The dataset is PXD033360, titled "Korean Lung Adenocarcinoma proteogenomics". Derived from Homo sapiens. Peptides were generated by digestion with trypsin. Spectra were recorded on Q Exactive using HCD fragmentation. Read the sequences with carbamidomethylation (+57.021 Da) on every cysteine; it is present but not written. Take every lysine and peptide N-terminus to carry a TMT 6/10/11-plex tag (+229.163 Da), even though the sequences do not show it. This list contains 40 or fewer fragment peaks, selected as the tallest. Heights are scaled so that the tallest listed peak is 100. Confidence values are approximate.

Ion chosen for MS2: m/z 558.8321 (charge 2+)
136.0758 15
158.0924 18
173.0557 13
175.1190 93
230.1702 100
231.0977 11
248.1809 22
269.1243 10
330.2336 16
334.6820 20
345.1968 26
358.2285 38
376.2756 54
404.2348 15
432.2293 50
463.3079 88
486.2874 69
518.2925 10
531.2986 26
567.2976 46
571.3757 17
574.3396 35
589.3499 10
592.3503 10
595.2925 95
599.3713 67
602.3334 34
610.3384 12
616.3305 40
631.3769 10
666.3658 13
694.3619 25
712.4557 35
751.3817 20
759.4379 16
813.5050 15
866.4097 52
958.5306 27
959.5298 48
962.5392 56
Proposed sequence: QQLLTER
Certainty: confident, 99%
Alternative assignments: none found
Chemical formula: C45[13C]4H86N13[15N]O15
Precursor error: -0.5 ppm
Explained intensity: 37%
Bonds covered: 6 of 6
Protein match: SWI/SNF complex subunit SMARCC1 (SMARCC1, Q92922)
Residues: 933-939
Neutral mass: 1115.650 Da
Order taken from the database: none
Fragment matches:
ion	m/z
y1+	175.1190
y4+	518.2925
y5+	631.3769
y6+	759.4379
b1+	358.2285
b2+	486.2874
b3+	599.3713
b4+	712.4557
b5+	813.5050
y1-NH3+	158.0924
a1+	330.2336
a3+	571.3757
cleaved tag	230.1702